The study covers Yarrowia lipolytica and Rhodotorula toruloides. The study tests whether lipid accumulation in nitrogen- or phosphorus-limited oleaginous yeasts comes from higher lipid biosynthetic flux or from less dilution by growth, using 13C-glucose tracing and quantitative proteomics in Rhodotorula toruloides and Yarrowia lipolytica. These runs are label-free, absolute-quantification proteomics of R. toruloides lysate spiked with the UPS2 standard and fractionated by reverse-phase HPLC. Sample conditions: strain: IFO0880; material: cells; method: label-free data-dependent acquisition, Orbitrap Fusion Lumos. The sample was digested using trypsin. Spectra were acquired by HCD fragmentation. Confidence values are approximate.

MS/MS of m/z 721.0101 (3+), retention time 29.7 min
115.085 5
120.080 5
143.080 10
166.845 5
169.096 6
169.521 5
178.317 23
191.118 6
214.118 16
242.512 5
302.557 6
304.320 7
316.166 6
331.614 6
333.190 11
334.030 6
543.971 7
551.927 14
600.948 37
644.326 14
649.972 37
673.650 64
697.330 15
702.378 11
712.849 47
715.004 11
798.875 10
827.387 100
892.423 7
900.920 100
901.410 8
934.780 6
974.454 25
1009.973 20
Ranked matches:
1. AAAFFGGDHSSNRPQSTSPAR (confidence 0.90)
Mods: none
Theoretical neutral mass: 2160.0097 Da
Precursor mass error: -0.6 ppm
Neutral mass: 2160.008 Da
Ion assignments:
115.085 5 a2
120.080 5 Imm-F
143.080 10 b2
166.845 5 none
169.096 6 int. PA
169.521 5 none
178.317 23 none
191.118 6 none
214.118 16 b3
242.512 5 none
302.557 6 none
304.320 7 none
316.166 6 none
331.614 6 none
333.190 11 none
334.030 6 none
543.971 7 none
551.927 14 none
600.948 37 none
644.326 14 y12(2+)
649.972 37 y18(3+)
673.650 64 y19(3+)
697.330 15 y20(3+)
702.378 11 none
712.849 47 y13(2+)
715.004 11 precursor-H2O(3+)
798.875 10 y15(2+)
827.387 100 y16(2+)
892.423 7 none
900.920 100 y17(2+)
901.410 8 none
934.780 6 none
974.454 25 y18(2+)
1009.973 20 y19(2+)